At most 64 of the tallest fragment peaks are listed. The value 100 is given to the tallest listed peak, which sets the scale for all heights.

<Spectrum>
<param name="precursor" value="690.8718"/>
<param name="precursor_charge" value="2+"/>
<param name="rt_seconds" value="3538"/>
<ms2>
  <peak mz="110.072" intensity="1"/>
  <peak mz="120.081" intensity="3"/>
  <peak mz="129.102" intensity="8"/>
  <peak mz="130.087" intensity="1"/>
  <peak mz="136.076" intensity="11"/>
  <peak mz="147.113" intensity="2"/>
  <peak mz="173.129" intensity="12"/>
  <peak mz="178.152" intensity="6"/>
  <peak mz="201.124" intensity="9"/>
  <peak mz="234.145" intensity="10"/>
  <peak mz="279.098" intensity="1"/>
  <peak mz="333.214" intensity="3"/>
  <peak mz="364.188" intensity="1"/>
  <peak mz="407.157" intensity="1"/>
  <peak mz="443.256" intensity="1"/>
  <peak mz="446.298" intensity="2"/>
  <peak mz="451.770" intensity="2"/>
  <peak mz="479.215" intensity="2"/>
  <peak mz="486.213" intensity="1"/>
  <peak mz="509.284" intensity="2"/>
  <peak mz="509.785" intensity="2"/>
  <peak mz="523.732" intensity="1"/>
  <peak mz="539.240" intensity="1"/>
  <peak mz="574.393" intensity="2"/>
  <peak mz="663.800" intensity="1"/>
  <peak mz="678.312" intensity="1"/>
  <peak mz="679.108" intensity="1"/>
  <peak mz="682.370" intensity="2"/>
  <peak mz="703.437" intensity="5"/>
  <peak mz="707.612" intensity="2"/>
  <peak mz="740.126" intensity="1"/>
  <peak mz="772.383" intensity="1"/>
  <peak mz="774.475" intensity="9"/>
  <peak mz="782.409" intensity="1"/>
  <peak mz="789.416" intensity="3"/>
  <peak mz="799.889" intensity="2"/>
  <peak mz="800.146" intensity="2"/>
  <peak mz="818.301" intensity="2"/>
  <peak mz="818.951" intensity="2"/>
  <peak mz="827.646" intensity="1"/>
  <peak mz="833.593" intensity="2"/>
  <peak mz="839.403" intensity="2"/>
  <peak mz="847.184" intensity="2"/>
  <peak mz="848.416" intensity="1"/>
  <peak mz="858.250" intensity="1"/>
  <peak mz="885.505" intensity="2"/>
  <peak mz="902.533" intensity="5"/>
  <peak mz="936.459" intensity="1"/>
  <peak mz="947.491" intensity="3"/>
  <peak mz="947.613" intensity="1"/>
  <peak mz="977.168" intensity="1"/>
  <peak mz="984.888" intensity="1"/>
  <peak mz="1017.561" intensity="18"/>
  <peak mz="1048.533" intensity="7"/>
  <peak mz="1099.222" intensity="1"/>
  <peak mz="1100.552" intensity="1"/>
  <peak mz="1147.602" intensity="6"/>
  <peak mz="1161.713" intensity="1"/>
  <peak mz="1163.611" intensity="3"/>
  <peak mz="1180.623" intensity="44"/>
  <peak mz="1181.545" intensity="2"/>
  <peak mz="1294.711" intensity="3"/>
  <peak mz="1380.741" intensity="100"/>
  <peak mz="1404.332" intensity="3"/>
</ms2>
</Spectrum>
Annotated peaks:
147.113 → y1 +K
234.145 → y2 +S
333.214 → y3 +V
446.298 → y4 +L
574.393 → y5 +K
703.437 → y6 +E
774.475 → y7 +A
902.533 → y8 +Q
451.770 → y8^2+
1017.561 → y9 +D
509.284 → y9^2+
1180.623 → y10 +Y
201.124 → b2 +SL
364.188 → b3 +Y
479.215 → b4 +D
678.312 → b6 +QA
1048.533 → b9 +EKL
1147.602 → b10 +V
129.102 → y1-H2O
130.087 → y1-NH3
885.505 → y8-NH3
443.256 → y8-NH3^2+
173.129 → a2
1380.741 → p
279.098 → internal-YD
407.157 → internal-YDQ
136.076 → imm Y
ID: SLYDQAEKLVSK (prob. 99%)
Modifications: none
Molecular formula: C61H101N15O21
Share of listed intensity explained: 80%
Bonds covered: 10 of 11
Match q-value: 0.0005
From protein: 26S proteasome non-ATPase regulatory subunit 3 (PSMD3, O43242)
Taxon: Homo sapiens
Observed mass: 1379.729 Da
Order taken from the database: S1-L2

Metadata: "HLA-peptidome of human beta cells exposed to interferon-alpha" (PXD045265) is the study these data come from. The material is from Homo sapiens. Protease digestion: not performed. The instrument was Q Exactive HF.